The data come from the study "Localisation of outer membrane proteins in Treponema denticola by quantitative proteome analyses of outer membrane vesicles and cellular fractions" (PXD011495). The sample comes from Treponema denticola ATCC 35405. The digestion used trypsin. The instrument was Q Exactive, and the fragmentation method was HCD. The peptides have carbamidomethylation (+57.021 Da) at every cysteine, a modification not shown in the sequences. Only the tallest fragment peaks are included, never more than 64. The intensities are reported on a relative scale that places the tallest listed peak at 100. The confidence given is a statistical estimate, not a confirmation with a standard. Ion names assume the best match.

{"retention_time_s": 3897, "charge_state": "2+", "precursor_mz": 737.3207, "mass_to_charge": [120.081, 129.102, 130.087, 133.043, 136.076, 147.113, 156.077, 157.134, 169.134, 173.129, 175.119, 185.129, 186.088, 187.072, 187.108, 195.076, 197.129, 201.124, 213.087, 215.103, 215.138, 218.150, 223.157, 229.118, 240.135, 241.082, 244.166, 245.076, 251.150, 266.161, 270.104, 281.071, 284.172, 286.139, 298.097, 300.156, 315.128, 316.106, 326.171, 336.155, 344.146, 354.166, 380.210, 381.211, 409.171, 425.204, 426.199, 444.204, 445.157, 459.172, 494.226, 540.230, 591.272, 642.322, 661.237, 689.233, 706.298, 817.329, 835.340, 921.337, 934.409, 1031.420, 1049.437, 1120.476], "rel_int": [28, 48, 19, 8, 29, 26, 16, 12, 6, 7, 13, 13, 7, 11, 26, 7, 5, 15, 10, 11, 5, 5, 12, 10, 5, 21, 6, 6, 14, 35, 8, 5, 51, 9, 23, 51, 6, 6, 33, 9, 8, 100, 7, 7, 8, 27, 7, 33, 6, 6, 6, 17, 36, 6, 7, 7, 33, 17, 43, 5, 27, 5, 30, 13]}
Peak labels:
354.166,b(3)
284.172,y(2)
300.156,internal-LAD
129.102,y(1)-H2O
835.340,y(6)
591.272,y(4)
266.161,y(2)-H2O
706.298,y(5)
444.204,y(3)
326.171,a(3)
1049.437,y(8)
120.081,immonium F
425.204,b(4)
934.409,y(7)
187.108,internal-DV-CO
147.113,y(1)
298.097,internal-CH
241.082,b(2)
130.087,y(1)-NH3
817.329,y(6)-H2O
540.230,b(5)
201.124,internal-VE-CO
1120.476,y(9)
185.129,internal-LA
157.134,internal-LA-CO
215.103,internal-DV
187.072,internal-AD
213.087,a(2)
229.118,internal-VE
286.139,internal-ADV
336.155,b(3)-H2O
270.104,internal-CH-CO
344.146,internal-DVE
133.043,immonium C(cam)
409.171,y(6)-H2O++
245.076,internal-ED
459.172,internal-DVED
1031.420,y(8)-H2O
Candidate peptides:
1. (-17.03)-QELADVEDFCHK	0.99
Chemical formula: C63H92N16O23S | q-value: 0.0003 | Protein: phosphoenolpyruvate mutase (TDE_1413, Q73MU4) | Residues: 277-288